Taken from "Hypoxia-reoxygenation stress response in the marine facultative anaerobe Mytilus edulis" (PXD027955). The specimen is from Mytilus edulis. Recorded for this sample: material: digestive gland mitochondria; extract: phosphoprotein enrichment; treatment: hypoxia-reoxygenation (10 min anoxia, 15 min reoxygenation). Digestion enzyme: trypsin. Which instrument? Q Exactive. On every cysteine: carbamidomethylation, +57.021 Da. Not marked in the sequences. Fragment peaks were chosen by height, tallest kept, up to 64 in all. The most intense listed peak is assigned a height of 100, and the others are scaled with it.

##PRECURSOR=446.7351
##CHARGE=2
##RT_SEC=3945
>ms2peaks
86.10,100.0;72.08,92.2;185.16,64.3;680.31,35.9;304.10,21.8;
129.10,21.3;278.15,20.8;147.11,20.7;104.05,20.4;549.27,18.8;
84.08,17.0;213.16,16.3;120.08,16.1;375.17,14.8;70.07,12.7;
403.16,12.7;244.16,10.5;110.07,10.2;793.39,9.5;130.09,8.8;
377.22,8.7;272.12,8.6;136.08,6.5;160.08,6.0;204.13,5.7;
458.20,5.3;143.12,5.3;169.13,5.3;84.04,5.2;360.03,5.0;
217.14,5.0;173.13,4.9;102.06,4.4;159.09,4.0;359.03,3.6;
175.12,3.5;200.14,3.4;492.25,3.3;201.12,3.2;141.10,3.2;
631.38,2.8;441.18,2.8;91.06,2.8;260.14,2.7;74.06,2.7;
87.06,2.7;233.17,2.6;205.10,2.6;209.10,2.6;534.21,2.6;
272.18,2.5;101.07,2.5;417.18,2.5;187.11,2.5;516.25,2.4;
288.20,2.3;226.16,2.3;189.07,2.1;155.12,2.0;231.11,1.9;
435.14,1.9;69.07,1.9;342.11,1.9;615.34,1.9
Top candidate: VLMGDVMK, probability 0.99
Modifications: none
Monoisotopic mass: 891.4558 Da
Precursor mass error: -0.2 ppm
Matched intensity: 73%
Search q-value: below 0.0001
Peak labels:
* 147.11 = y1
* 278.15 = y2
* 377.22 = y3
* 492.25 = y4
* 549.27 = y5
* 680.31 = y6
* 793.39 = y7
* 213.16 = b2
* 129.10 = y1-H2O
* 130.09 = y1-NH3
* 260.14 = y2-H2O
* 185.16 = a2
* 189.07 = internal MG
* 231.11 = internal VM
* 272.12 = internal GDV
* 304.10 = internal MGD
* 403.16 = internal MGDV
* 417.18 = internal LMGD
* 72.08 = V immonium
* 84.08 = K-NH3 immonium
* 86.10 = L/I immonium
* 104.05 = M immonium